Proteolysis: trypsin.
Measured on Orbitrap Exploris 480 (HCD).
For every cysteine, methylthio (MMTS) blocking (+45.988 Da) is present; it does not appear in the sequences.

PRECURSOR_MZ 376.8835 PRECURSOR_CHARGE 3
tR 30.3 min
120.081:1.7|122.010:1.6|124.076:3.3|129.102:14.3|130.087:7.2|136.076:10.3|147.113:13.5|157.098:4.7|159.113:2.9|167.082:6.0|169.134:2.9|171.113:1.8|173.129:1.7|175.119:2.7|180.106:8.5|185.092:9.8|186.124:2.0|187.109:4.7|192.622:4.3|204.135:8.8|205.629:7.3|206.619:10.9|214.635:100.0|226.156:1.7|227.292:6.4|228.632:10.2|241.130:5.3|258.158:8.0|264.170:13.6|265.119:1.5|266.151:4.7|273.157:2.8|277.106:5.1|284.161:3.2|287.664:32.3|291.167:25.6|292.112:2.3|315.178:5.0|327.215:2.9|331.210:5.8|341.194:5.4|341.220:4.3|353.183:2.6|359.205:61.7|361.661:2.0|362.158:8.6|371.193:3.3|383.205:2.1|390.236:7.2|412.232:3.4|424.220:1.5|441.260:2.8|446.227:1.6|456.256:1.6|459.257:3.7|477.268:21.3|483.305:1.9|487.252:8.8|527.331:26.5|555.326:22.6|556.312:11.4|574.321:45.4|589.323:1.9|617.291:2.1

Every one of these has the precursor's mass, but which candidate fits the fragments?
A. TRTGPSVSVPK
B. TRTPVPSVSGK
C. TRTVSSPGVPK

Best fit: B

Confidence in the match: very strong
Matched peaks: 147.113 y1, 204.135 y2, 291.167 y3, 390.236 y4, 477.268 y5, 574.321 y6, 287.664 y6(2+), 258.158 b2, 359.205 b3, 180.106 b3(2+), 456.256 b4, 228.632 b4(2+), 555.326 b5, 129.102 y1-H2O, 130.087 y1-NH3, 186.124 y2-H2O, 187.109 y2-NH3, 273.157 y3-H2O, 459.257 y5-H2O, 556.312 y6-H2O, 241.130 b2-NH3, 341.194 b3-H2O, 331.210 a3, 527.331 a5, 157.098 int(PS-CO), 167.082 int(PS-H2O), 185.092 int(PS), 266.151 int(VPS-H2O), 284.161 int(VPS), 371.193 int(PSVS)